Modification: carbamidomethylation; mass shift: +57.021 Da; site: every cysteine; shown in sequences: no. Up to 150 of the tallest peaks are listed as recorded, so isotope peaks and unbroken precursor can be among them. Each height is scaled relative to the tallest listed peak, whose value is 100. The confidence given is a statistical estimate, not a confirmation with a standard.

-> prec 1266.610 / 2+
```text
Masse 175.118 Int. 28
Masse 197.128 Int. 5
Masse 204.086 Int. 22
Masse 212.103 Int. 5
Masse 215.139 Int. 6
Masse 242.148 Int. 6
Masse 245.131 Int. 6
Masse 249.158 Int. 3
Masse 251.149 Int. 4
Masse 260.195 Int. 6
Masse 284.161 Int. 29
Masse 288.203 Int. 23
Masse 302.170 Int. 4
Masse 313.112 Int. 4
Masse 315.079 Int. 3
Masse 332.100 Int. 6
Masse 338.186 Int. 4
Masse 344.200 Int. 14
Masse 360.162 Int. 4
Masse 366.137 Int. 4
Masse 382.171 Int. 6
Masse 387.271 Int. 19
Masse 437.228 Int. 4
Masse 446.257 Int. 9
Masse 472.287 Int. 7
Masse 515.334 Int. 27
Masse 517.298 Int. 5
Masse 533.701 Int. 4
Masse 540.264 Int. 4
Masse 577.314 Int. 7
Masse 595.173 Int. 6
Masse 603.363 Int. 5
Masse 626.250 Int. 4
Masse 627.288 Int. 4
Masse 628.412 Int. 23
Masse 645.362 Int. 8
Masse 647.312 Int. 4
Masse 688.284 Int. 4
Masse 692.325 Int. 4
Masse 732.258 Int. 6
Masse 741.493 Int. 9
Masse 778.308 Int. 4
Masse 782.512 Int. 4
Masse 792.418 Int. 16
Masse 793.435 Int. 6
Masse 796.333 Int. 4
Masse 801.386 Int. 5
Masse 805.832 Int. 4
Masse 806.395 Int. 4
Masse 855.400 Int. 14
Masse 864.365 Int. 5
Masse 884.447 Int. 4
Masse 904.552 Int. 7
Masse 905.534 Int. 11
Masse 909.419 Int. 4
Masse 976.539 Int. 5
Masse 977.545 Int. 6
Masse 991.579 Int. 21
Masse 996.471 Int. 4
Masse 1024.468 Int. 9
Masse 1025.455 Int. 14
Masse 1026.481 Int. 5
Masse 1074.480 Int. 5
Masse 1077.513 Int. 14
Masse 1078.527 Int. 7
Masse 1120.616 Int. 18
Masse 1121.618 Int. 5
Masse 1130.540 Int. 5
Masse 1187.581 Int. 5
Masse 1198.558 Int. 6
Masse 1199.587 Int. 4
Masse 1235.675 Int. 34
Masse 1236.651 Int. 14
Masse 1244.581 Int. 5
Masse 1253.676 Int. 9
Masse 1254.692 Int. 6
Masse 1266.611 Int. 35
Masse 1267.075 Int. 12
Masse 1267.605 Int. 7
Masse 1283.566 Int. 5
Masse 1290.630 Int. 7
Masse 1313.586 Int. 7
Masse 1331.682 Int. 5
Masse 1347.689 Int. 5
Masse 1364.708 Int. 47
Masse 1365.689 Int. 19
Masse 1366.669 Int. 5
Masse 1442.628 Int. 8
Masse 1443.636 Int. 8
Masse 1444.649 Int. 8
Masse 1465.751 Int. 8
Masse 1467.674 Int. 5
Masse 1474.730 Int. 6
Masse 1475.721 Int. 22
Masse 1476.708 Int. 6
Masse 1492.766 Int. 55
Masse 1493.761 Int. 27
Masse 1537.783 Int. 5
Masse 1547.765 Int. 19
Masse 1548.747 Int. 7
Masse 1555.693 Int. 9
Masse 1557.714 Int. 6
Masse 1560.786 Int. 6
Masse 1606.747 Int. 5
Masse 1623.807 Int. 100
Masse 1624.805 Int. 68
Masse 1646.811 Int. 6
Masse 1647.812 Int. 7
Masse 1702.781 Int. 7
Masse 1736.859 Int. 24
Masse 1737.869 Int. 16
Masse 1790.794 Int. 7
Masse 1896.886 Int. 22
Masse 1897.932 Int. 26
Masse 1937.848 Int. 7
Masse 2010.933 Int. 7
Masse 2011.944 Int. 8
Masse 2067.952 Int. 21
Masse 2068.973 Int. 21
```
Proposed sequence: TSLYGNCIMQEDESYLLQVLR
Assignment confidence: 98%
Calculated mass: 2531.2036 Da
Matched intensity: 56%
Source protein: GTPase-activating protein and VPS9 domain-containing protein 1 (GAPVD1, Q14C86)
Protein positions: 134-154
Taxon: Homo sapiens
Neutral mass: 2531.205 Da
Order not shown by the fragments: T1-L3
Peak annotations:
175.118: y1
242.148: int(LQ)
245.131: int(IM)
284.161: b3-H2O
288.203: y2
302.170: b3
332.100: int(GNC)
387.271: y3
515.334: y4
628.412: y5
741.493: y6
778.308: b7-H2O
796.333: b7
904.552: y7
909.419: b8
991.579: y8
1120.616: y9
1121.618: y9 isotope
1235.675: y10
1266.611: precursor(2+)
1347.689: y11-NH3
1364.708: y11
1474.730: y12-H2O
1475.721: y12-NH3
1492.766: y12
1493.761: y12 isotope
1606.747: y13-NH3
1623.807: y13
1624.805: y13 isotope
1736.859: y14
1737.869: y14 isotope
1896.886: y15
2010.933: y16
2011.944: y16 isotope
2067.952: y17
2068.973: y17 isotope

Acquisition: The specimen is from Homo sapiens. Fragmentation type: HCD.